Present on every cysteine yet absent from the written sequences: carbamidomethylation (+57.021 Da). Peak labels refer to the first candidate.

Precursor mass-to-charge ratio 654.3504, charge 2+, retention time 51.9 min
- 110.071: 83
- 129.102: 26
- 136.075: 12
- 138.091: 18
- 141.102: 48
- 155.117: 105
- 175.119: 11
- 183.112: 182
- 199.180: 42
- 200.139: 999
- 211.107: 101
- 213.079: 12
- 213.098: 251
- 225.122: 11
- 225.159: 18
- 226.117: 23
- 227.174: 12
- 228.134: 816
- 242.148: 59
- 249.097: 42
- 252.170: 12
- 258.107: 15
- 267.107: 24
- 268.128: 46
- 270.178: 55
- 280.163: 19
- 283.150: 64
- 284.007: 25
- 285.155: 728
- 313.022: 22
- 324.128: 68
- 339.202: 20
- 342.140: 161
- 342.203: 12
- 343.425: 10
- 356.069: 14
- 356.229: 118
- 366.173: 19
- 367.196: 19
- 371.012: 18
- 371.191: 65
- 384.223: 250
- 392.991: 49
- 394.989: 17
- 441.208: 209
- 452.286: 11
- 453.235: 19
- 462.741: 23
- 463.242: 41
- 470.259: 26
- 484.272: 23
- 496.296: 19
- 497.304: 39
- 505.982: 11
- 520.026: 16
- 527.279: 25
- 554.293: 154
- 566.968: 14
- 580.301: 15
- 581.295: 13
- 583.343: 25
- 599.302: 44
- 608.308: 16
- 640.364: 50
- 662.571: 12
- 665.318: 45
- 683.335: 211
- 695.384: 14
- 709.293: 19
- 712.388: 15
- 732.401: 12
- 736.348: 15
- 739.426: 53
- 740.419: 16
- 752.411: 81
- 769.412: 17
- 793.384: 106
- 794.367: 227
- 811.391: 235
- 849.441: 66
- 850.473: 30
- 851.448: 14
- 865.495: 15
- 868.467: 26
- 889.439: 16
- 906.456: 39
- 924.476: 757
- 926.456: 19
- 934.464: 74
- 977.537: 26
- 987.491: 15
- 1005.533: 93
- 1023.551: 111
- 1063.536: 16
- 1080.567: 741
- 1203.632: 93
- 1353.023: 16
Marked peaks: [(213.098, "y2"), (342.140, "y3"), (441.208, "y4"), (554.293, "y5"), (683.335, "y6"), (811.391, "y7"), (924.476, "y8"), (462.741, "y8^2"), (1023.551, "y9"), (1080.567, "y10"), (228.134, "b2"), (285.155, "b3"), (384.223, "b4"), (497.304, "b5"), (324.128, "y3-H2O"), (665.318, "y6-H2O"), (793.384, "y7-H2O"), (794.367, "y7-NH3"), (1005.533, "y9-H2O"), (1063.536, "y10-NH3"), (211.107, "b2-NH3"), (268.128, "b3-NH3"), (367.196, "b4-NH3"), (850.473, "b8-NH3"), (200.139, "a2"), (356.229, "a4"), (242.148, "int IQ"), (249.097, "int EH-H2O"), (258.107, "int QE"), (267.107, "int EH"), (270.178, "int LGV"), (342.203, "int ELV"), (366.173, "int VEH"), (371.191, "int IQE"), (470.259, "int VIQE"), (484.272, "int IQEL"), (110.071, "imm H")]
Possible identities:
1) NLGVIQELVEHG (confidence 99%)
Molecular formula: C57H94N16O19
Mass error: -1.4 ppm
Cleavages seen: 9 of 11
Source protein: Ankyrin repeat domain-containing protein 16 (ANKRD16, Q6P6B7)
Organism: Homo sapiens
Precursor neutral mass: 1306.686 Da

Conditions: Taxon: Homo sapiens. The technique used to fragment the peptides was HCD.